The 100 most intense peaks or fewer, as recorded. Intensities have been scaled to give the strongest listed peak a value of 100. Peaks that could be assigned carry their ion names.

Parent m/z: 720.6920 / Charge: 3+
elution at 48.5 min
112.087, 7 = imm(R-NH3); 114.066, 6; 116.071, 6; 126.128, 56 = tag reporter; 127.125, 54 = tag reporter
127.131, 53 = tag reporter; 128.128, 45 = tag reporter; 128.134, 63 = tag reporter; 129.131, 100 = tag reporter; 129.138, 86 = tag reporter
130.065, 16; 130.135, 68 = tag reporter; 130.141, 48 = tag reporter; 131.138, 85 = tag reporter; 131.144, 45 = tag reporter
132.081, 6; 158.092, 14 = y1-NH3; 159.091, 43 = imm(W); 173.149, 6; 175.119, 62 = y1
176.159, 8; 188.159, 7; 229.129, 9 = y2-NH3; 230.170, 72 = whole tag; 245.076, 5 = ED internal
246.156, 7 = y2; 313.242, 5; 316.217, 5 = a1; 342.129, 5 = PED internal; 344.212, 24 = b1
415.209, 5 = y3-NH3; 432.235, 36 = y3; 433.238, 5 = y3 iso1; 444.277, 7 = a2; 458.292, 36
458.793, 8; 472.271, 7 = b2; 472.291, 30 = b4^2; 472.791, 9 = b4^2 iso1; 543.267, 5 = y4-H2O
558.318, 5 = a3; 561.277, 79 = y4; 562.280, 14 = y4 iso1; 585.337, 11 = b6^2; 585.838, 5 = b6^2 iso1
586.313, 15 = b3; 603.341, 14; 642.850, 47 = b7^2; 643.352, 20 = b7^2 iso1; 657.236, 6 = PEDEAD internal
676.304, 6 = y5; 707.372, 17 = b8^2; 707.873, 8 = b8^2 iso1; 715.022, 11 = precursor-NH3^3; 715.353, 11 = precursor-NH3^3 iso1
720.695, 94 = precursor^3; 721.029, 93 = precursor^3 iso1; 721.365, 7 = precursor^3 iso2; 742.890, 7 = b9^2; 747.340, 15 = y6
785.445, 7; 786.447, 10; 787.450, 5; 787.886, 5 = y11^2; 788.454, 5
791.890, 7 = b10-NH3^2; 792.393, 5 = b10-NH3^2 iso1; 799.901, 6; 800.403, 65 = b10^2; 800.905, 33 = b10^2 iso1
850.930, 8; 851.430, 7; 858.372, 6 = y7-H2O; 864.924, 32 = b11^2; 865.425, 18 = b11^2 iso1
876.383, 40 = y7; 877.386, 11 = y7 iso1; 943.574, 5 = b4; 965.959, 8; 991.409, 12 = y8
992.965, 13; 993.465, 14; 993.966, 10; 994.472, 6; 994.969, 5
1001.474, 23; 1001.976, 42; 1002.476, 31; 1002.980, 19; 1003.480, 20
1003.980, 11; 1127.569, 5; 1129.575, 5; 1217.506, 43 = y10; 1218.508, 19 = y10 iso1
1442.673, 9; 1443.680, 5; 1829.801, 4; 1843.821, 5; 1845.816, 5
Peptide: [+229.1629]-NQNK[+229.1629]PEDEADEWAR
Posterior probability: 99%
Modified residues: a TMT 6/10/11-plex tag on the N-terminus and a TMT 6/10/11-plex tag on K4
Molecular formula: C86[13C]8H144N24[15N]2O32
Monoisotopic mass: 2159.0649 Da
Precursor error: -5.0 ppm
Bond coverage: 12 of 13
Protein match: LIM domain binding 3 (LDB3, A0A5F5Q0G6)
Organism: Equus caballus

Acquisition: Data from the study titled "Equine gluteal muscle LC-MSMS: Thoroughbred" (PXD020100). The material is from Equus caballus. Recorded for this sample: strain: Thoroughbred; material: gluteus medius muscle; mixed groups: 5 RER-susceptible and 5 control horses in one TMT11 multiplex. Cleavage enzyme: trypsin. Spectra from Q Exactive HF.